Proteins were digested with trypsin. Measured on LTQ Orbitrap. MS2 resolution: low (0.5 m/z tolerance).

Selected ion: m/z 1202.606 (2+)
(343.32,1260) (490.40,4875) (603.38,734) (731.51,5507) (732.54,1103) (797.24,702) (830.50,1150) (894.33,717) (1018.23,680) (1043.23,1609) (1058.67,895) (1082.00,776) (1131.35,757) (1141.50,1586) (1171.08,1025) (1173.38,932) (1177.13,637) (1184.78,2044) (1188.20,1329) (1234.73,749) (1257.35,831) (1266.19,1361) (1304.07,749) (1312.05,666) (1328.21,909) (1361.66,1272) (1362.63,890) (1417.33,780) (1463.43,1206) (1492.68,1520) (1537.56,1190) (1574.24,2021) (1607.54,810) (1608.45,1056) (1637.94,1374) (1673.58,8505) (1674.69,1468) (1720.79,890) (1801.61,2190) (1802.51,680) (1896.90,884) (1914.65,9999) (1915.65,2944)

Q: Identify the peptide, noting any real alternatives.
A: GVDLDALLDMSTDDLVQLFPAR
Reliability: 0.99

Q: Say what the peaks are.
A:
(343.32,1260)[y3] (490.40,4875)[y4] (603.38,734)[y5] (731.51,5507)[y6] (732.54,1103)[y6 13C] (797.24,702)[b8] (830.50,1150)[y7] (894.33,717)[b9-H2O] (1018.23,680)[?] (1043.23,1609)[b10] (1058.67,895)[y9] (1082.00,776)[?] (1131.35,757)[?] (1141.50,1586)[?] (1171.08,1025)[?] (1173.38,932)[y10] (1177.13,637)[?] (1184.78,2044)[?] (1188.20,1329)[?] (1234.73,749)[?] (1257.35,831)[?] (1266.19,1361)[?] (1304.07,749)[?] (1312.05,666)[?] (1328.21,909)[?] (1361.66,1272)[y12] (1362.63,890)[y12 13C] (1417.33,780)[?] (1463.43,1206)[?] (1492.68,1520)[y13] (1537.56,1190)[?] (1574.24,2021)[?] (1607.54,810)[y14] (1608.45,1056)[?] (1637.94,1374)[?] (1673.58,8505)[b16] (1674.69,1468)[b16 13C] (1720.79,890)[y15] (1801.61,2190)[b17] (1802.51,680)[b17 13C] (1896.90,884)[b18-H2O] (1914.65,9999)[b18] (1915.65,2944)[b18 13C]

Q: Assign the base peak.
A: The peak at m/z 1914.65 is b18: the first 18 residues (GVDLDALLDMSTDDLVQL), charge 1+.